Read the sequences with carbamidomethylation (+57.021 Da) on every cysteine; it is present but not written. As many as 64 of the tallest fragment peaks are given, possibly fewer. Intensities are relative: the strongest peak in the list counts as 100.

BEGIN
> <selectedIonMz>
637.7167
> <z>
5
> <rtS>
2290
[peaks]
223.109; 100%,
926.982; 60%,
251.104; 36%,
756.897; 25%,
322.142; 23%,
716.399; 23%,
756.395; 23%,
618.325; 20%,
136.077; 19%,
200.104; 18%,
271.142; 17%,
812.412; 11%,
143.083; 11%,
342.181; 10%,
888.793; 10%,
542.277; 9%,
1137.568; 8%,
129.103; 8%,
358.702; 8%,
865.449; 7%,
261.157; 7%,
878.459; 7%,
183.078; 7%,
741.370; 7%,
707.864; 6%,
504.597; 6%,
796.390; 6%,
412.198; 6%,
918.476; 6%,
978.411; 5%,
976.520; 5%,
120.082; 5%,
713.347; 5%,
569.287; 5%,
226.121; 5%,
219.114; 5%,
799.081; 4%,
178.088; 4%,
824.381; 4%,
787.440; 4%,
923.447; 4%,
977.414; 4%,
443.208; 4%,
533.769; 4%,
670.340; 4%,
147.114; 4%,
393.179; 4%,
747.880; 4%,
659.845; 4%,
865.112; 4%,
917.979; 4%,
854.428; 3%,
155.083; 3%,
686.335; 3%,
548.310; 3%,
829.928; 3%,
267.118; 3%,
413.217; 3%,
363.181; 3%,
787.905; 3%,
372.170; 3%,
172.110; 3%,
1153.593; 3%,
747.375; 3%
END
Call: SYAAQAAQAAYHVPPFPPHQQHAPATSVNK
Match confidence: fairly high
PTMs: none | Chemical formula: C144H210N42O41 | Matched intensity: 79% | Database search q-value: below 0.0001 | Order taken from the database: S1-Y2, A7-H12, P18-H22, P24-A25, T26-V28
Explained peaks:
* 147.11 = y1
* 261.16 = y2
* 548.31 = y5
* 716.40 = y7
* 358.70 = y7^2
* 787.44 = y8
* 707.86 = y13^2
* 756.40 = y14^2
* 504.60 = y14^3
* 829.93 = y15^2
* 878.46 = y16^2
* 926.98 = y17^2
* 618.33 = y17^3
* 976.52 = y18^2
* 865.11 = y24^3
* 888.79 = y25^3
* 251.10 = b2
* 322.14 = b3
* 393.18 = b4
* 129.10 = y1-H2O
* 747.88 = y14-NH3^2
* 917.98 = y17-H2O^2
* 918.48 = y17-NH3^2
* 1153.59 = y21-NH3^2
* 223.11 = a2
* 143.08 = AA internal
* 172.11 = AQ-CO internal
* 200.10 = AQ internal
* 271.14 = AAQ internal
* 342.18 = PPF internal
* 363.18 = PHQ internal
* 372.17 = AYH internal
* 443.21 = AAYH internal
* 120.08 = imm F
* 136.08 = imm Y
* 756.90 = y14^2 M+1
* 865.45 = y24^3 M+1

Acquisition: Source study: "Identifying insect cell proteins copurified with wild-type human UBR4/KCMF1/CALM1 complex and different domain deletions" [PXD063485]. The sample material stems from Trichoplusia ni. Digestion enzyme: trypsin. The peptide ions were fragmented by HCD; the mass spectrometer was Orbitrap Exploris 480.